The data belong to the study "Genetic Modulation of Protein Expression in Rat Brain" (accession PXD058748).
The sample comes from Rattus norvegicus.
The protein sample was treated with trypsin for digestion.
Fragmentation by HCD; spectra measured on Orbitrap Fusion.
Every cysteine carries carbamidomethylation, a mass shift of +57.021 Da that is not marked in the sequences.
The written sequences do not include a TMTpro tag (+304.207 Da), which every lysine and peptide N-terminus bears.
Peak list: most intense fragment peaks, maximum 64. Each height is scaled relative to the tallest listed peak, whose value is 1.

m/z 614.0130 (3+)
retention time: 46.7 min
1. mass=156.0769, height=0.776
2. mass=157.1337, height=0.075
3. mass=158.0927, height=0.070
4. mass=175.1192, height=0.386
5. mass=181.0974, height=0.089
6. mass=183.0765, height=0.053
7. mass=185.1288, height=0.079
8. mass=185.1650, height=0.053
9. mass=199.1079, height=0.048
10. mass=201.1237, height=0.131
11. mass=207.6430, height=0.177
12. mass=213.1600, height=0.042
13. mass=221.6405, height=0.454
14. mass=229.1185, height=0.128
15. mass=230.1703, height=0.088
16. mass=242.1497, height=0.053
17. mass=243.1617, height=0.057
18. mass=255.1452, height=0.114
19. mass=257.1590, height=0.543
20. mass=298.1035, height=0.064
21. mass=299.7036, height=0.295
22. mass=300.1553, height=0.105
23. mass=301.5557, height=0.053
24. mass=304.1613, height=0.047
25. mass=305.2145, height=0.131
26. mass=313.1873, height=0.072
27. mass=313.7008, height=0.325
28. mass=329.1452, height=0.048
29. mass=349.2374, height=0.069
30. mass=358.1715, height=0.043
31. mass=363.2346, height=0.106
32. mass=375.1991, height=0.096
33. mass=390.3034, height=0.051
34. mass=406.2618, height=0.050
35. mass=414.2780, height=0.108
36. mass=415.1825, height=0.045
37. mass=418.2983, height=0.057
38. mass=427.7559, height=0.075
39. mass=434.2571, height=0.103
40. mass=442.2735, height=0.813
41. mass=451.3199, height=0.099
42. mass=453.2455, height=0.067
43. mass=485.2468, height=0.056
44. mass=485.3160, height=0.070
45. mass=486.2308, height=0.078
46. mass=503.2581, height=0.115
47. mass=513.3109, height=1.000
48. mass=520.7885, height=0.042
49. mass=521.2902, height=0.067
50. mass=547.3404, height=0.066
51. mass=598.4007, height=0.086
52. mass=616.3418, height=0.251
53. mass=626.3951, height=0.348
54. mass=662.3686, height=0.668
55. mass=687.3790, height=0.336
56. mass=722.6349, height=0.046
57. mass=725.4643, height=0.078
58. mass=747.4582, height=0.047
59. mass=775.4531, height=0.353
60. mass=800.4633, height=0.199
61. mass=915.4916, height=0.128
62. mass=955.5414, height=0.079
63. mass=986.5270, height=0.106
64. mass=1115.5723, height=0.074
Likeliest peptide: HALVEADIAIQAER
Match confidence: 99%
Elemental formula: C74[13C]7H135N21[15N]2O25
Monoisotopic mass: 1839.0175 Da
Precursor error: -0.2 ppm
Explained intensity: 66%
Backbone bonds with an ion: 13 of 13
Organism: Rattus norvegicus
Stretches of unproven order: none
Identified fragments:
1. mass=156.0769, height=0.776 ?
2. mass=157.1337, height=0.075 int AL-CO
3. mass=158.0927, height=0.070 y1-NH3
4. mass=175.1192, height=0.386 y1
5. mass=181.0974, height=0.089 ?
6. mass=183.0765, height=0.053 ?
7. mass=185.1288, height=0.079 int AL
8. mass=185.1650, height=0.053 int LV-CO
9. mass=199.1079, height=0.048 ?
10. mass=201.1237, height=0.131 int VE-CO
11. mass=207.6430, height=0.177 ?
12. mass=213.1600, height=0.042 int LV
13. mass=221.6405, height=0.454 b1 2+
14. mass=229.1185, height=0.128 int VE
15. mass=230.1703, height=0.088 ?
16. mass=242.1497, height=0.053 int IQ
17. mass=243.1617, height=0.057 ?
18. mass=255.1452, height=0.114 ?
19. mass=257.1590, height=0.543 b2 2+
20. mass=298.1035, height=0.064 ?
21. mass=299.7036, height=0.295 ?
22. mass=300.1553, height=0.105 int VEA
23. mass=301.5557, height=0.053 ?
24. mass=304.1613, height=0.047 y2
25. mass=305.2145, height=0.131 tag ion
26. mass=313.1873, height=0.072 int AIQ
27. mass=313.7008, height=0.325 b3 2+
28. mass=329.1452, height=0.048 int QAE
29. mass=349.2374, height=0.069 ?
30. mass=358.1715, height=0.043 y3-NH3
31. mass=363.2346, height=0.106 b4 2+
32. mass=375.1991, height=0.096 y3
33. mass=390.3034, height=0.051 ?
34. mass=406.2618, height=0.050 ?
35. mass=414.2780, height=0.108 a1
36. mass=415.1825, height=0.045 int VEAD
37. mass=418.2983, height=0.057 ?
38. mass=427.7559, height=0.075 b5 2+
39. mass=434.2571, height=0.103 ?
40. mass=442.2735, height=0.813 b1
41. mass=451.3199, height=0.099 ?
42. mass=453.2455, height=0.067 ?
43. mass=485.2468, height=0.056 y4-H2O
44. mass=485.3160, height=0.070 a2
45. mass=486.2308, height=0.078 y4-NH3
46. mass=503.2581, height=0.115 y4
47. mass=513.3109, height=1.000 b2
48. mass=520.7885, height=0.042 b7 2+
49. mass=521.2902, height=0.067 ?
50. mass=547.3404, height=0.066 ?
51. mass=598.4007, height=0.086 a3
52. mass=616.3418, height=0.251 y5
53. mass=626.3951, height=0.348 b3
54. mass=662.3686, height=0.668 ?
55. mass=687.3790, height=0.336 y6
56. mass=722.6349, height=0.046 ?
57. mass=725.4643, height=0.078 b4
58. mass=747.4582, height=0.047 ?
59. mass=775.4531, height=0.353 ?
60. mass=800.4633, height=0.199 y7
61. mass=915.4916, height=0.128 y8
62. mass=955.5414, height=0.079 ?
63. mass=986.5270, height=0.106 y9
64. mass=1115.5723, height=0.074 y10